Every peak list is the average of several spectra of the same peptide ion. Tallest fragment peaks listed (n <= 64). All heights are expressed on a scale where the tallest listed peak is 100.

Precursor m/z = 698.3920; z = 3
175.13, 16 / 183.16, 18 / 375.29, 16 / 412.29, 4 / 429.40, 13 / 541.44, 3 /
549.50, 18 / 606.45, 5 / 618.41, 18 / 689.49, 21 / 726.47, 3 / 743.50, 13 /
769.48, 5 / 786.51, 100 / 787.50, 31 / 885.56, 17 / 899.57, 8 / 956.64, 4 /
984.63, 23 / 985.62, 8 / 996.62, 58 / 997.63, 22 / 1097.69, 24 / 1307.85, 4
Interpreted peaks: 175.13 -> y1 +R, 375.29 -> y3 +LS, 618.41 -> y6 +GAD, 689.49 -> y7 +A, 786.51 -> y8 +P, 899.57 -> y9 +L, 996.62 -> y10 +P, 606.45 -> b6, 743.50 -> b7 +H, 885.56 -> b9 +AA, 984.63 -> b10 +V, 1097.69 -> b11 +L, 549.50 -> b11++, 1307.85 -> b13 +PL, 769.48 -> y8-NH3, 726.47 -> b7-NH3, 956.64 -> a10, 787.50 -> y8 isotope, 985.62 -> b10 isotope, 997.63 -> y10 isotope
Rank 1: AAVLNHHAAVLPLPAGADLSR (confidence 99%)
Modified residues: none | Molecular formula: C93H153N29O26 | Explained intensity: 92% | Bonds covered: 11 of 20

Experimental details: Sampled organism(s): Zea mays. Which fragmentation method? HCD. Low-resolution MS/MS; allow 0.5 m/z on fragment masses.